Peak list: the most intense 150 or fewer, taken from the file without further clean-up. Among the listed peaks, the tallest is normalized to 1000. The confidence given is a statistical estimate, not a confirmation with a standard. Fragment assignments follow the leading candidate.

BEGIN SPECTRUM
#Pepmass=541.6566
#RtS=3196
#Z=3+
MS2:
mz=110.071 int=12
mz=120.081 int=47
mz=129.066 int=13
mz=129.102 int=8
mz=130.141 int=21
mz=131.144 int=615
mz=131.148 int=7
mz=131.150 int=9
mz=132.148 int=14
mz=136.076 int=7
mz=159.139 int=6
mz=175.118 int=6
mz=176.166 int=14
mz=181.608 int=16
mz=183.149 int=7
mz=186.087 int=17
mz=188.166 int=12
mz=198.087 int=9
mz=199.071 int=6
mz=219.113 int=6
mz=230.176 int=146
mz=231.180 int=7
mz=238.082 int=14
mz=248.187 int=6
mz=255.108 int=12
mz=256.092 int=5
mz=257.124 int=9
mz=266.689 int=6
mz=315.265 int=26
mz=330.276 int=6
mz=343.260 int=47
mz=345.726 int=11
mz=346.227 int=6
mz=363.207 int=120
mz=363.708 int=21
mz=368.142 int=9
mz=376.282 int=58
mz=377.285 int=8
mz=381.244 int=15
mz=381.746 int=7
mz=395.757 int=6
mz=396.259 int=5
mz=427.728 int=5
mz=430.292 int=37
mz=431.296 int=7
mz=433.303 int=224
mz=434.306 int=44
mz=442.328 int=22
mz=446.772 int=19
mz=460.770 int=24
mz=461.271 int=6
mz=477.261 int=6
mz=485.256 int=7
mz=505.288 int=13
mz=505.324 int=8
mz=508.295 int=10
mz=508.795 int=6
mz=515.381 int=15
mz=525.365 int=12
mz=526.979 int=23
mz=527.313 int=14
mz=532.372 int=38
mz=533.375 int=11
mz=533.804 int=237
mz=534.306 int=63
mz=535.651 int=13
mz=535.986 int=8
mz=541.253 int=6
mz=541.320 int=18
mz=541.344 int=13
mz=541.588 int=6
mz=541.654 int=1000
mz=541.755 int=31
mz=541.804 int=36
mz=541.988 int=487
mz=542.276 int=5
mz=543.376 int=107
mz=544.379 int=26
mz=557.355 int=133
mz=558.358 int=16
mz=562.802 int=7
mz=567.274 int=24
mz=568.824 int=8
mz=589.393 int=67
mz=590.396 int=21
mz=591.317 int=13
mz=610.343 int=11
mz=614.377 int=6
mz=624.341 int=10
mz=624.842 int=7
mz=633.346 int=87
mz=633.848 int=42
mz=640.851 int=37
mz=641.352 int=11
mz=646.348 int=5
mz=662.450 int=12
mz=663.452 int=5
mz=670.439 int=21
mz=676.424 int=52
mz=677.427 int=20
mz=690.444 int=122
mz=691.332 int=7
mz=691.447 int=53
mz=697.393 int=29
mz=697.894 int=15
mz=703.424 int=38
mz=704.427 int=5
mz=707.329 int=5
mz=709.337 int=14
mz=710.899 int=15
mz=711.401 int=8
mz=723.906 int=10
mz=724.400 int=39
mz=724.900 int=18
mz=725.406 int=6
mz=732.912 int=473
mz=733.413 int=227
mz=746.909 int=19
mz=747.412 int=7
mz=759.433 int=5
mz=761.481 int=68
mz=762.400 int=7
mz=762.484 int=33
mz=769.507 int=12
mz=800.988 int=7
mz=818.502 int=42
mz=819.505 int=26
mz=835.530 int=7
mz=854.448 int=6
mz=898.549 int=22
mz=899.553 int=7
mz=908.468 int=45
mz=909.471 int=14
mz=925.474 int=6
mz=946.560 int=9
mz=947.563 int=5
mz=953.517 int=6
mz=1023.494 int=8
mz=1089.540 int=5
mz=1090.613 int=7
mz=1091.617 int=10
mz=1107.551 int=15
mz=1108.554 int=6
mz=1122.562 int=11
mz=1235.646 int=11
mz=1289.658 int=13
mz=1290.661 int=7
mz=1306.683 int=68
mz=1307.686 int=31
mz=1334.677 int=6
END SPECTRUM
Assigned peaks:
reporter: 130.141
reporter: 131.144
reporter: 131.148
reporter: 131.150
reporter isotope: 132.148
a1: 315.265
b1: 343.260
y1: 376.282
y1 isotope: 377.285
y5(2+): 427.728
b2: 442.328
y6(2+): 477.261
y2: 505.324
y7(2+): 533.804
y7(2+) isotope: 534.306
precursor-H2O(3+): 535.651
precursor-H2O(3+) isotope: 535.986
precursor(3+): 541.654
precursor(3+) isotope: 541.988
b3: 557.355
b3 isotope: 558.358
y8(2+): 591.317
y9(2+): 640.851
y9(2+) isotope: 641.352
b4: 670.439
y4: 703.424
y4 isotope: 704.427
b5: 769.507
y5: 854.448
y6: 953.517
Best hit: [TMT6plex]-LVDIVEPTEK[TMT6plex] plus a sodium ion in place of a proton (+21.982 Da), site not determined (90%)
Precursor neutral mass: 1621.948 Da

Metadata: Taxonomy: Escherichia coli. DH5-alpha E. coli grown in LB, lysed, trypsin-digested, TMT-labelled and multiplexed with varying carrier proteome and BSA; analysed on Orbitrap Fusion by data-dependent MS2 or SPS-MS3 with real-time search. Enzyme: trypsin. How were the spectra acquired? On Orbitrap Fusion, using HCD.